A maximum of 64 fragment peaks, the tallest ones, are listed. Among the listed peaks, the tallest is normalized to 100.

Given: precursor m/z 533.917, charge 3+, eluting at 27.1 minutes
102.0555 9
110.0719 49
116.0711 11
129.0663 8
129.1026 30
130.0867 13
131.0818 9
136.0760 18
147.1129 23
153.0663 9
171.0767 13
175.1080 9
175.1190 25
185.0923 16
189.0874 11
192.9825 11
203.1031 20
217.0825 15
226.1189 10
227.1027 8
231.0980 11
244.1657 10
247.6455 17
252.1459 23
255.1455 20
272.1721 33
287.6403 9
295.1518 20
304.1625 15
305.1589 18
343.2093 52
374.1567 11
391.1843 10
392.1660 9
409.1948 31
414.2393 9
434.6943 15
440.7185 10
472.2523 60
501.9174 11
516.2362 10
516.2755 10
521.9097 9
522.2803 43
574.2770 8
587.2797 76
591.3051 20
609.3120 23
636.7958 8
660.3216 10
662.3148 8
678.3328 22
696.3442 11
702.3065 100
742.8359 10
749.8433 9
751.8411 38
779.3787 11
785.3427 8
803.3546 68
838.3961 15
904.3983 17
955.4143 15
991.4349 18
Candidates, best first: {"HR[+0.9840]NLSSTTDDEAPR": "possible", "HRN[+0.9840]LSSTTDDEAPR": "possible"}
Localization is not certain.
Protein match: Ladinin-1 (LAD1, O00515)
Protein's organism: Homo sapiens
Identified fragments, assuming the first: imm E at 102.06, imm H at 110.07, internal ST-H2O at 171.08, internal TT-CO at 175.11, y1 at 175.12, internal TT-H2O at 185.09, internal ST at 189.09, internal TT at 203.10, internal TD at 217.08, y2-NH3 at 255.15, y2 at 272.17, b2 at 295.15, b5²⁺ at 305.16, y3 at 343.21, b3-H2O at 391.18, b3-NH3 at 392.17, b3 at 409.19, b8-H2O²⁺ at 440.72, y4 at 472.25, b4 at 522.28, y5 at 587.28, b5-H2O at 591.31, b5 at 609.31, b6-H2O at 678.33, b6 at 696.34, y6 at 702.31, b7-H2O at 779.38, y7-H2O at 785.34, y7 at 803.35, y8 at 904.40, y9 at 991.43

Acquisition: The sample was prepared from Homo sapiens. Sample conditions: material: saliva; clinical group: healthy; fraction: 3. The digesting enzyme was trypsin. Ion dissociation was performed by HCD.